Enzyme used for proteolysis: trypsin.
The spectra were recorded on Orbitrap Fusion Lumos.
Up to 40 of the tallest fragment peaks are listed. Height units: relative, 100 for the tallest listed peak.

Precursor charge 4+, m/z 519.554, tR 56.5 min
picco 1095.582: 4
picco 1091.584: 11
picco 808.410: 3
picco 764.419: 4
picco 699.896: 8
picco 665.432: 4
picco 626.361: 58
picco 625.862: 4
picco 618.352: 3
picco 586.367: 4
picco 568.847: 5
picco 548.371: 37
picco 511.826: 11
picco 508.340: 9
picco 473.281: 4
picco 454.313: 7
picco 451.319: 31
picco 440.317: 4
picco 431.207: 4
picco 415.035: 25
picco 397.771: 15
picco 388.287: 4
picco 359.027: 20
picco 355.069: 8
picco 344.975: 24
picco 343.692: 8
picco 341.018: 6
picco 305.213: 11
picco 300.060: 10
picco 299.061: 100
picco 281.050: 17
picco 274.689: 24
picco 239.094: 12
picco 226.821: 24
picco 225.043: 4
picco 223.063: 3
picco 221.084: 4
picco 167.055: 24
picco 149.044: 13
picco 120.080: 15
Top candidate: [+304.2071]-GK[+304.2071]IDNDFEPK[+304.2071]
Certainty: high
Chemical formula: C75[13C]21H154N16[15N]6O27; Calculated mass: 2074.1880 Da; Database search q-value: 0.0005; Observed mass: 2074.187 Da; Order taken from the database: G1-K2
Fragment ions: 451.319 = y1, 548.371 = y2, 274.689 = y2²⁺, 397.771 = b2²⁺, 454.313 = b3²⁺, 511.826 = b4²⁺, 568.847 = b5²⁺, 626.361 = b6²⁺, 699.896 = b7²⁺, 764.419 = b8²⁺, 120.080 = immonium F, 305.213 = intact tag